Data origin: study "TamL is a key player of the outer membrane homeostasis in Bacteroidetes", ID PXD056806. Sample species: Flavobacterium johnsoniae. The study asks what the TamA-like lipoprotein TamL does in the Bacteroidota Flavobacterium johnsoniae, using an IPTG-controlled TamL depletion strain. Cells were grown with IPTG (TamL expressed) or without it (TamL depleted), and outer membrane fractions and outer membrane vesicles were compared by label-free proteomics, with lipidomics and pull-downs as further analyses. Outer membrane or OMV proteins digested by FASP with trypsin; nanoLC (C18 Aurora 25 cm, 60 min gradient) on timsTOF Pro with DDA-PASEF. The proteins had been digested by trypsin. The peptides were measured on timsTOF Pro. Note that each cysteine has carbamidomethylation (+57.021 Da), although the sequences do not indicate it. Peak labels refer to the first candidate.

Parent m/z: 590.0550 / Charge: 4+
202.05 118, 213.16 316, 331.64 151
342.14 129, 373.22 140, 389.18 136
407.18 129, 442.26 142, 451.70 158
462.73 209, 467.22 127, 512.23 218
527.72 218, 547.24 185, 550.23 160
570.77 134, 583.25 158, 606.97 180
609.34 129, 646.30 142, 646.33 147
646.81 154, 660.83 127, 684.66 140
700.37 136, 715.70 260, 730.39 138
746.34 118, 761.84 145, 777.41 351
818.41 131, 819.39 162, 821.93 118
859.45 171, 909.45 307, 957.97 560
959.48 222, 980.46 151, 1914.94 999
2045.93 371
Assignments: y6 777.41, y14++ 909.45, y15 1914.94, y15++ 957.97, y17+++ 715.70, b2 213.16, y3-H2O 389.18, y5-H2O 646.33
Leading candidate: IVVMPKIDQFYDMIEKEMK
Est. probability: 0.60
Not ruled out: none in contention